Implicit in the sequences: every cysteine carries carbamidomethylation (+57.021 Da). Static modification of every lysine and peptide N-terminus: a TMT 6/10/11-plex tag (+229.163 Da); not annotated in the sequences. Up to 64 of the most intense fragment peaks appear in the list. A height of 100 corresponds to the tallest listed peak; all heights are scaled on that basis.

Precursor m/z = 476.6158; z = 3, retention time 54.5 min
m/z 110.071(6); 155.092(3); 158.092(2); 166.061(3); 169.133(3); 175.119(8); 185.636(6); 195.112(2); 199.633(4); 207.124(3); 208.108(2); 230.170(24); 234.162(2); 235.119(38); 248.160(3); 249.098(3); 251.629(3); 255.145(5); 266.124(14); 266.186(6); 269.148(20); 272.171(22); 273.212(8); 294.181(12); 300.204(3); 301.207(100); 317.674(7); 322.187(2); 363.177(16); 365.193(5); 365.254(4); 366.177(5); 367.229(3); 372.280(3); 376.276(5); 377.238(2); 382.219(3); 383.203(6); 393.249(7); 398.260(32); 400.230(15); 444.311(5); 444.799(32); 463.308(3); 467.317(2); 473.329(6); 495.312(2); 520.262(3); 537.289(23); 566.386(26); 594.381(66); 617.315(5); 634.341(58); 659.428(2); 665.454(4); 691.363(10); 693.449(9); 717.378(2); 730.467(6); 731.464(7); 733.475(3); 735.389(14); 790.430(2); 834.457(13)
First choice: APPVVTPHQPR (0.99)
Mods: only the fixed ones
Calculated monoisotopic mass: 1426.8248 Da
Mass error: +0.6 ppm
Explained intensity: 80%
Bond coverage: 10 of 10
Observed mass: 1426.826 Da
Residues the ladder does not order: none
Labelled peaks: 110.071 is H immonium, 158.092 is y1-NH3, 175.119 is y1, 195.112 is internal-PP, 207.124 is internal-PH-CO, 230.170 is cleaved tag, 235.119 is internal-PH, 255.145 is y2-NH3, 266.124 is internal-HQ, 269.148 is y4 2+, 272.171 is y2, 273.212 is a1, 294.181 is internal-PPV, 301.207 is b1, 317.674 is y5 2+, 363.177 is internal-PHQ, 382.219 is y3-H2O, 383.203 is y3-NH3, 393.249 is internal-PPVV, 398.260 is b2, 400.230 is y3, 467.317 is a3, 495.312 is b3, 520.262 is y4-NH3, 537.289 is y4, 566.386 is a4, 594.381 is b4, 617.315 is y5-NH3, 634.341 is y5, 665.454 is a5, 693.449 is b5, 717.378 is y6-H2O, 735.389 is y6, 834.457 is y7

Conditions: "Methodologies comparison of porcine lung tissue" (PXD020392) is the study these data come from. The analysed material came from Sus scrofa domesticus. The study compares lung proteomes of control pigs and pigs that breathed hydrogen sulfide, using this as a test case for MS2, SPS-MS3 and real-time-search MS3 acquisition of TMT-labelled peptides. All conditions are pooled in one TMT 11-plex, so each run holds a mix of control and H2S samples and differs only in acquisition method. Recorded for this sample: material: lung tissue; tmt mix: control and hydrogen sulfide inhalation lung samples; fraction: fraction 4. The proteins underwent trypsin digestion. Run on Orbitrap Fusion Lumos, fragmented with HCD.